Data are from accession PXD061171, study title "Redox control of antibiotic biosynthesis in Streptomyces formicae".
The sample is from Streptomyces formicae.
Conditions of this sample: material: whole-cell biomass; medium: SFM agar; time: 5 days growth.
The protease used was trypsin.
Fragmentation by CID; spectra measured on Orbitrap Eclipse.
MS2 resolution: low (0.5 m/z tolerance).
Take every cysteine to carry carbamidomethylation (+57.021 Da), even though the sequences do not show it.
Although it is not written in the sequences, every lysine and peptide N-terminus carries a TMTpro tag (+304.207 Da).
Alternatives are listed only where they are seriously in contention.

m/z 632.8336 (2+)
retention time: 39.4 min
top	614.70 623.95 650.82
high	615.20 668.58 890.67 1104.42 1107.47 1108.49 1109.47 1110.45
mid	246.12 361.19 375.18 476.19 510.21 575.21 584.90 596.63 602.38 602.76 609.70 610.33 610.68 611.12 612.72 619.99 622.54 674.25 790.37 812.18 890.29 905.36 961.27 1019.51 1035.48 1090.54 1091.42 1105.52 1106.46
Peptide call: YGLHDEAR
Conf.: 90%
PTMs: only the fixed ones | Molecular formula: C49[13C]7H86N14[15N]2O17 | Theoretical neutral mass: 1263.6532 Da | Precursor error: -0.5 ppm | Source protein: Glycogen debranching enzyme (KY5_2555c, A0A291Q7W4) | Organism: Streptomyces formicae | Measured neutral mass: 1263.653 Da
Matched peaks: y2 246.12 | y3 375.18 | b6(2+) 510.21 | a3 or y5-NH3 610.33 | precursor-H2O(2+) 623.95 | b5 890.67 | b6 1019.51 | b7 1090.54